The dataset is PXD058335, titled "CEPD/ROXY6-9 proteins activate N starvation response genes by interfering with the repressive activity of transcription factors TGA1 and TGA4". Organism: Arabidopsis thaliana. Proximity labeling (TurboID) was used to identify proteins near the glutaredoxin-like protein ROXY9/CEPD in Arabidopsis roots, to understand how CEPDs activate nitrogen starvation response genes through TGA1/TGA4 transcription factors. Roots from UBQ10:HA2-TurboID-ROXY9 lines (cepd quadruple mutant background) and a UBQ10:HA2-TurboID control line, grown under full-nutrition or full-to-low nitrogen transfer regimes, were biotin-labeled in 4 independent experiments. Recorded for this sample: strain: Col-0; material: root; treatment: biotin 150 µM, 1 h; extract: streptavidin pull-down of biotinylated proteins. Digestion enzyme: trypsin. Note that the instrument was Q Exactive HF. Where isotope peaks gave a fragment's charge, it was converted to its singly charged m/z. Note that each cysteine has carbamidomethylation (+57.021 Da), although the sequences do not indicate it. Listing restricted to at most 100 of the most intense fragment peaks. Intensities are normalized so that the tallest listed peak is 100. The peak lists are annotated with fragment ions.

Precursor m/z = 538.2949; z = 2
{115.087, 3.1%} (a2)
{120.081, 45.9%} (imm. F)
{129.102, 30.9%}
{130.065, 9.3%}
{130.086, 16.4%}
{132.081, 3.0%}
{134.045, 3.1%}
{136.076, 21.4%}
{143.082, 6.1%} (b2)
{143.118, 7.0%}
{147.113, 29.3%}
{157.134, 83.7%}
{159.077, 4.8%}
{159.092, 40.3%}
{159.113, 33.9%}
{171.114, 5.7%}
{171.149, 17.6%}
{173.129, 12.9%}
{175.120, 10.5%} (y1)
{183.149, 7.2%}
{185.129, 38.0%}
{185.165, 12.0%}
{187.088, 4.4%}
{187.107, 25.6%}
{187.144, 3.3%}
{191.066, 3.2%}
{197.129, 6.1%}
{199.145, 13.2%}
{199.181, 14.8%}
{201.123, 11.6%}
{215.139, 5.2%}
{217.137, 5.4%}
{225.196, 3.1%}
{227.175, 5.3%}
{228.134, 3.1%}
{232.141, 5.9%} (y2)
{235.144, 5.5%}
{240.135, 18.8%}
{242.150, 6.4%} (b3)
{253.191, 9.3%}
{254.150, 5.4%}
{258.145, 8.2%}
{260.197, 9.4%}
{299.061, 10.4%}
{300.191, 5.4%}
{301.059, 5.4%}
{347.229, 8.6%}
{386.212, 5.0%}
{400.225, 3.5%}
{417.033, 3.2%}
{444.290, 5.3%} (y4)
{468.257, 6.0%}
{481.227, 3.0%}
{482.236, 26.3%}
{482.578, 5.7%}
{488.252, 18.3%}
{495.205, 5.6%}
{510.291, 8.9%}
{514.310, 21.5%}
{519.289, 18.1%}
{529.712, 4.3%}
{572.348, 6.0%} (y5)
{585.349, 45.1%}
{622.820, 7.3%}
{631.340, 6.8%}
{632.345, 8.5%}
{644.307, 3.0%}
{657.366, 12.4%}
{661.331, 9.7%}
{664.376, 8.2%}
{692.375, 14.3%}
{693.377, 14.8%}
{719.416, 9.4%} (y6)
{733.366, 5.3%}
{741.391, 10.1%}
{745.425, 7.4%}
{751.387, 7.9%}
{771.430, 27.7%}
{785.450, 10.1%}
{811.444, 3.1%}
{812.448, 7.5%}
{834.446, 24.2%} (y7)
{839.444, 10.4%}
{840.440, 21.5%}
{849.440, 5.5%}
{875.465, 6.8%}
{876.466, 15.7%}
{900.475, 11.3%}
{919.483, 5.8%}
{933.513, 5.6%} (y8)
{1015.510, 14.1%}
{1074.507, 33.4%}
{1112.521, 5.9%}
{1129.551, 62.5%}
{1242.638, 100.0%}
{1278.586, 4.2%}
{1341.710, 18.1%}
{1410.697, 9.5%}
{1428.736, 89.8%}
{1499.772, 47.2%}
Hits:
  AAVDFQLVGR - 0.90
Modified residues: none
Molecular formula: C48H78N14O14
Calculated mass: 1074.5822 Da
Precursor mass error: -6.5 ppm
Bonds covered: 7 of 9
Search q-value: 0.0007
Neutral mass: 1074.575 Da